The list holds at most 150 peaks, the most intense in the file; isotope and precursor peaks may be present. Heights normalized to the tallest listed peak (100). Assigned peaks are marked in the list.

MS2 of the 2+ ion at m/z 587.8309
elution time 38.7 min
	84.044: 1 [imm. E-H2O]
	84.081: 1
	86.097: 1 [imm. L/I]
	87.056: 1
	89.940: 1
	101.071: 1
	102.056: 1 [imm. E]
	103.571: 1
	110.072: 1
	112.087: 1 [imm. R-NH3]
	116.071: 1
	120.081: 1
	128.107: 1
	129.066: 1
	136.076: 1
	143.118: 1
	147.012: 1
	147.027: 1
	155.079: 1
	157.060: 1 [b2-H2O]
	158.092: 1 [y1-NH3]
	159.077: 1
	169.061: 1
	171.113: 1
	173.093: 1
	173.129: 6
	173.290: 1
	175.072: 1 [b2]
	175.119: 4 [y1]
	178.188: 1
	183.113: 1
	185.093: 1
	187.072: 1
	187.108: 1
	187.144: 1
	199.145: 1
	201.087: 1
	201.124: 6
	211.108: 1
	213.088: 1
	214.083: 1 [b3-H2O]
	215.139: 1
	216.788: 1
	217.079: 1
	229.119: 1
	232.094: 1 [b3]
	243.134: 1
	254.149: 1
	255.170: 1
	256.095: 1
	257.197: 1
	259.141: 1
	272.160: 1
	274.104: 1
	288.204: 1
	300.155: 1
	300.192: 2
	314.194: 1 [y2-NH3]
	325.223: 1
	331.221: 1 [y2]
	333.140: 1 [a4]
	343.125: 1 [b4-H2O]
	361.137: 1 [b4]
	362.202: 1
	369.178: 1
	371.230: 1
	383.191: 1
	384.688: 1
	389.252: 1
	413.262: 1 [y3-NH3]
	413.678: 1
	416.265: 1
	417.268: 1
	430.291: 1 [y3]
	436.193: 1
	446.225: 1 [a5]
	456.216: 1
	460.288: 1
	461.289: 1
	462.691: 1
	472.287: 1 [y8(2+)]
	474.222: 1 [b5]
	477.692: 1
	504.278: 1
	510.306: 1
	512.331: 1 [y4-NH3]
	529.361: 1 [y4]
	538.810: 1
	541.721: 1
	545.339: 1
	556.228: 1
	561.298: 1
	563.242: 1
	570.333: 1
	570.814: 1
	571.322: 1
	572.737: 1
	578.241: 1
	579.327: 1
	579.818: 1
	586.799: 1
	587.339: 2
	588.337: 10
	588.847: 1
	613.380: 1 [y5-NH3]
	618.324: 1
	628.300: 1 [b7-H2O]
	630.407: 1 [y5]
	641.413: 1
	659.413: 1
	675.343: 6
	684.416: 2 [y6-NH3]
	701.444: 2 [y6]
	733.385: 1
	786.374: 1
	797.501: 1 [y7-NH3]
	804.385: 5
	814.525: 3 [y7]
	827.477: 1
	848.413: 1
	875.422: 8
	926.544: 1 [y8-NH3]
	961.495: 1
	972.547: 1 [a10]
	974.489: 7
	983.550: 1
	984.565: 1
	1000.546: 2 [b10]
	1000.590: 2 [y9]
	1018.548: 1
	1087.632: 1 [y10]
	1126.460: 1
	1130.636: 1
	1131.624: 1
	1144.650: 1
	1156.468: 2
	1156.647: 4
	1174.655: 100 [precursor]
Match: SSGELATVVRR (prob. 0.90)
Modified residues: none
Molecular formula: C48H87N17O17
Precursor mass error: +0.6 ppm
Intensity explained: 61%
Backbone bonds with an ion: 10 of 10
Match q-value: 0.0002
Protein: Semaphorin-4C (SEMA4C, Q9C0C4)
Protein positions: 34-44
Protein's organism: Homo sapiens
Order not fixed by the main ion series: none

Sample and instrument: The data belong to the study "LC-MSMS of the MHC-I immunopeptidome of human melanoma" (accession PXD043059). The origin of the sample is Homo sapiens. Recorded for this sample: extract: MHC class I immunoprecipitated peptides. No protease was used to prepare these peptides. Run on orbitrap.